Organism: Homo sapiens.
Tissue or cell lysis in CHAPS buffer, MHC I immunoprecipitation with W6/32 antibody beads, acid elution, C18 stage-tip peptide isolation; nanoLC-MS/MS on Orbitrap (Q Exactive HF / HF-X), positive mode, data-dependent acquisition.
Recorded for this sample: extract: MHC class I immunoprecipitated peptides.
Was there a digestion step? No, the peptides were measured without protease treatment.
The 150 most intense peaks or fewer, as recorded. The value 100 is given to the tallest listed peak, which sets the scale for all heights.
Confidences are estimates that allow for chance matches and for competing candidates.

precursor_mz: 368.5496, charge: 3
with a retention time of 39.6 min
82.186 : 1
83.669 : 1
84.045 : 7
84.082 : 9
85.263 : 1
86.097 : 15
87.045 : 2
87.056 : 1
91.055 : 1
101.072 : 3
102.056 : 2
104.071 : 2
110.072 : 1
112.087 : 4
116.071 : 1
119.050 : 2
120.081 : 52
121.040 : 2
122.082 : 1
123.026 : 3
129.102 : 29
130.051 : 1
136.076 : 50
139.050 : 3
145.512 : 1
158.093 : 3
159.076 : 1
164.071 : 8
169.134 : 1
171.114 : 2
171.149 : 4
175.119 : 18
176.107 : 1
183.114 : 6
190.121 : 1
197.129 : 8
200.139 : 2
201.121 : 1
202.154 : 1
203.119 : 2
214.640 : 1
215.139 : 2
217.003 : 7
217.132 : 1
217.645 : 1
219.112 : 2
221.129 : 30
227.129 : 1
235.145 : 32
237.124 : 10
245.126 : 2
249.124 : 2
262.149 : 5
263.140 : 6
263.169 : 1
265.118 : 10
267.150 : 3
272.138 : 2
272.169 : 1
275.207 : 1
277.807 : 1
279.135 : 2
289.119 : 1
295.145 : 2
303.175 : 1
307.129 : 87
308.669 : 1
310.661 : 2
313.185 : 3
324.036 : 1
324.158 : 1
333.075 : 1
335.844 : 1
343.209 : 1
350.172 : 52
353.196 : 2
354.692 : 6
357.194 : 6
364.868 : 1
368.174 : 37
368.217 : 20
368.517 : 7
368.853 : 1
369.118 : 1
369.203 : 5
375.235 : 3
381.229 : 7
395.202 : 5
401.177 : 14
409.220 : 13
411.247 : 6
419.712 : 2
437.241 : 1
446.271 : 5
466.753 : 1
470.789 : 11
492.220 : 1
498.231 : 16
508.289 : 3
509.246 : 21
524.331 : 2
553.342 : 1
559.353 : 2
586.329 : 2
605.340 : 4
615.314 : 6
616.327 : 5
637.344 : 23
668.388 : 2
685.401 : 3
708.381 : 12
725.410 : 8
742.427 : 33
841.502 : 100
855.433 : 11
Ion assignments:
175.119: y1 +R
214.640: y3^2 +PR
685.401: y6 +GSI
343.209: y6^2
742.427: y7 +G
841.502: y8 +V
470.789: y9^2 +V
263.140: b2 +YV
158.093: y1-NH3
411.247: y3-NH3
524.331: y4-NH3
668.388: y6-NH3
725.410: y7-NH3
245.126: b2-H2O
235.145: a2
313.185: internal VVGG
86.097: Imm-L/I
112.087: Imm-R-NH3
136.076: Imm-Y
Plausible peptides:
1. YVVGGSIPRR: firm, 99%
Elemental formula: C49H82N16O13
Theoretical neutral mass: 1102.6247 Da
Backbone bonds with an ion: 6 of 9
Protein: Kelch repeat and BTB domain-containing protein 4 (KBTBD4, Q9NVX7)
Taxon: Homo sapiens
Precursor neutral mass: 1102.627 Da
Residues whose order the peaks leave open: G5-I7, P8-R9